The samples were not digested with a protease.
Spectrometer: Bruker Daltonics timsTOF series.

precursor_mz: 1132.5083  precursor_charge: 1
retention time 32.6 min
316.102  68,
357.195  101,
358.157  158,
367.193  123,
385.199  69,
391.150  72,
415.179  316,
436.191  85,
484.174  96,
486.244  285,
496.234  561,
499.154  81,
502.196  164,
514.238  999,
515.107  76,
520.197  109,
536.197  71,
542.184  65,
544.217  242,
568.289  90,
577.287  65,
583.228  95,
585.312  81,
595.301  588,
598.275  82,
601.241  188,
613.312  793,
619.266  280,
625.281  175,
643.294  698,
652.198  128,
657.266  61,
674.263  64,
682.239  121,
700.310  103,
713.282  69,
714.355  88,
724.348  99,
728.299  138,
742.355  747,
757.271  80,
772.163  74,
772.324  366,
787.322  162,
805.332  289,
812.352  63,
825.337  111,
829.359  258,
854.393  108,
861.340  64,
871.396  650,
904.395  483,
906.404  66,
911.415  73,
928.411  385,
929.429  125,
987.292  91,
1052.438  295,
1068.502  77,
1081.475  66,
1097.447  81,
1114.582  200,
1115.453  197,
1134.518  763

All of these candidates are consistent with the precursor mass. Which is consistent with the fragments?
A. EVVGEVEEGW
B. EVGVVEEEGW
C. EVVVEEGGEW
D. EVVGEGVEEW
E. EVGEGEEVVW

EVVGEVEEGW, choice A. How many b and y ions does each candidate match? 11 for A, 8 for B, 5 for C, 6 for D and 5 for E.

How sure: 99%
Marked peaks: 358.157 internal EVE; 385.199 b4; 391.150 y3; 415.179 internal GEVE; 486.244 a5; 496.234 b5-H2O; 514.238 b5; 520.197 y4; 585.312 a6; 595.301 b6-H2O; 613.312 b6; 619.266 y5; 714.355 a7; 724.348 b7-H2O; 742.355 b7; 787.322 y7-H2O; 805.332 y7; 871.396 b8; 904.395 y8; 928.411 b9; 929.429 b9 13C